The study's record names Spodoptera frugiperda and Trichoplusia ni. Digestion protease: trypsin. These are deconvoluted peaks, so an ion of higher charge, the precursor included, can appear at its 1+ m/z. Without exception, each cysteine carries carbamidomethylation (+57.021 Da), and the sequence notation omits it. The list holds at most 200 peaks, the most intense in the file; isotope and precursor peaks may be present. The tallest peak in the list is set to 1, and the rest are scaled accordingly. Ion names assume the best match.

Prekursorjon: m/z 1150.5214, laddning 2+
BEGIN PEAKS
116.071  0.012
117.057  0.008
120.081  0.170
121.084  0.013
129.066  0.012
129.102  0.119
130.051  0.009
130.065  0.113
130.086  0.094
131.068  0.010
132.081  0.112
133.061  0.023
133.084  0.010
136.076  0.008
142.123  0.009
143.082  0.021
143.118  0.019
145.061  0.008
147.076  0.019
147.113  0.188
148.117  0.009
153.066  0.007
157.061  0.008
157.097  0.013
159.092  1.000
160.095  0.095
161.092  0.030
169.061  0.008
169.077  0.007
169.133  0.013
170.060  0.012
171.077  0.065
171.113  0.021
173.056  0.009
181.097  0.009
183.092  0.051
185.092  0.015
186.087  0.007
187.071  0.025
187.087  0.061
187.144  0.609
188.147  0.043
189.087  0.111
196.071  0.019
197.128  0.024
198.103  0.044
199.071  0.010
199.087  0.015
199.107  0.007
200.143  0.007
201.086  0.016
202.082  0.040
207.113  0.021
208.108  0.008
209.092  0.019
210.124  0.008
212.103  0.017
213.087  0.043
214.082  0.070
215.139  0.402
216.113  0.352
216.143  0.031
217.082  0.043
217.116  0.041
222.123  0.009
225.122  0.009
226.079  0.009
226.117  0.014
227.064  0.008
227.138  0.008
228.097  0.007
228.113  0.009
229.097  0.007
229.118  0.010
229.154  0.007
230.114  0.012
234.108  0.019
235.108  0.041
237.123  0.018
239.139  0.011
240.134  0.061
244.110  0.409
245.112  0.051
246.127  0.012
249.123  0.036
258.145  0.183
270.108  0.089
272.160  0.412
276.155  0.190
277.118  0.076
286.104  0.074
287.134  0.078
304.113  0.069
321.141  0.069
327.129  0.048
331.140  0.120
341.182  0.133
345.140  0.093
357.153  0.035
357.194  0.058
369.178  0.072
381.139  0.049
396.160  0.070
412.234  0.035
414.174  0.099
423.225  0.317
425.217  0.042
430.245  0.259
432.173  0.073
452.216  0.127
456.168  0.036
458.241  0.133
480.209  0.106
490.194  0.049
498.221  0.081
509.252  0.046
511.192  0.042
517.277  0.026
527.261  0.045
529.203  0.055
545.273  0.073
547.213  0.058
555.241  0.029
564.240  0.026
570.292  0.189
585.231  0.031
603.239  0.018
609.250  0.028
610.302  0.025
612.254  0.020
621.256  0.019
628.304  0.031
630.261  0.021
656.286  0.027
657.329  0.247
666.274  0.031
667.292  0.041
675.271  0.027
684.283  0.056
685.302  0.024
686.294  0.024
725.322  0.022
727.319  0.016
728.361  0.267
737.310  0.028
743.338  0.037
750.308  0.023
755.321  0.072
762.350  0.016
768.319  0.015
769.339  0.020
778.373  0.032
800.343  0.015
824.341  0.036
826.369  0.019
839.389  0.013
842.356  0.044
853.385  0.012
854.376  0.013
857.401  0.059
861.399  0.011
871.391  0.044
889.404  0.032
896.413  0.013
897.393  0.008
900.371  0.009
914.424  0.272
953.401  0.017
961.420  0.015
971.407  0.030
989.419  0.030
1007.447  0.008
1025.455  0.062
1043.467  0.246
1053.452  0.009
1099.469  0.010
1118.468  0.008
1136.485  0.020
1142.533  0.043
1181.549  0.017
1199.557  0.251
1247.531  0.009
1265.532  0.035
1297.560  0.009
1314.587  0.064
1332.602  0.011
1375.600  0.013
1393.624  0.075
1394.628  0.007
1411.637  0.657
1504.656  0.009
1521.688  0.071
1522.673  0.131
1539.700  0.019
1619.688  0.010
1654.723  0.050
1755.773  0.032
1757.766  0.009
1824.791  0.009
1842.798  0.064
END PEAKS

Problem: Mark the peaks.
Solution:
y1 +K	147.113
y2 +E	276.155
y3 +F	423.225
y4 +F	570.292
y5 +S	657.329
y6 +A	728.361
y7 +E	857.401
y8 +G	914.424
y9 +E	1043.467
y10 +V	1142.533
y11 +G	1199.557
y12 +D	1314.587
y13 +P	1411.637
y14 +Q	1539.700
y15 +D	1654.723
y16 +T	1755.773
y17 +S	1842.798
b2 +TL	215.139
b3 +G	272.160
b4 +W	458.241
b5 +S	545.273
b8 +TDQ	889.404
y1-H2O	129.102
y1-NH3	130.086
y2-H2O	258.145
y7-H2O	839.389
y8-H2O	896.413
y8-NH3	897.393
y9-H2O	1025.455
y11-H2O	1181.549
y12-NH3	1297.560
y13-H2O	1393.624
y14-H2O	1521.688
y14-NH3	1522.673
y17-H2O	1824.791
b2-H2O	197.128
b5-H2O	527.261
b6-H2O	628.304
b7-H2O	743.338
b8-H2O	871.391
a2	187.144
a4	430.245
a5	517.277
internal-LG-CO	143.118
internal-DG-CO	145.061
internal-GV	157.097
internal-ST-CO	161.092
internal-EG-H2O	169.061
internal-ST-H2O	171.077
internal-LG	171.113
internal-DG	173.056
internal-PD-CO	185.092
internal-EG	187.071
internal-ST	189.087
internal-TD-H2O	199.071
internal-EA	201.086
internal-SF-CO	207.113
internal-PD	213.087
internal-GW-CO	216.113
internal-TD	217.082
internal-QP	226.117
internal-VE	229.118
internal-SF	235.108
internal-GW	244.110
internal-FE-CO	249.123
internal-PDG	270.108
internal-FE	277.118
internal-STD-H2O	286.104
internal-STD	304.113
internal-TDQ-H2O	327.129
internal-GWS	331.140
internal-TDQ	345.140
internal-LGW	357.194
internal-PDGV	369.178
internal-STDQ	432.173
internal-WSTD	490.194
internal-PDGVE	498.221
internal-PDGVEG	555.241
imm(F)	120.081
imm(W)	159.092
imm(F) isotope	121.084
y1 isotope	148.117
imm(W) isotope	160.095
a2 isotope	188.147
b2 isotope	216.143
internal-GW-CO isotope	217.116
internal-GW isotope	245.112
y13-H2O isotope	1394.628

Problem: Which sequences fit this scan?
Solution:
1) TLGWSTDQPDGVEGEASFFEK, probability 0.99

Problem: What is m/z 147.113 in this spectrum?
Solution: What appears at m/z 147.113 is y1, namely the last residue (K), charge 1+.

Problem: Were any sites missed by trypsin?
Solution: Count: 0.

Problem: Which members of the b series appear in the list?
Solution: b2, b3, b4, b5 and b8.

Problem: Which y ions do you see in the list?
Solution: y1, y2, y3, y4, y5, y6, y7, y8, y9, y10, y11, y12, y13, y14, y15, y16 and y17.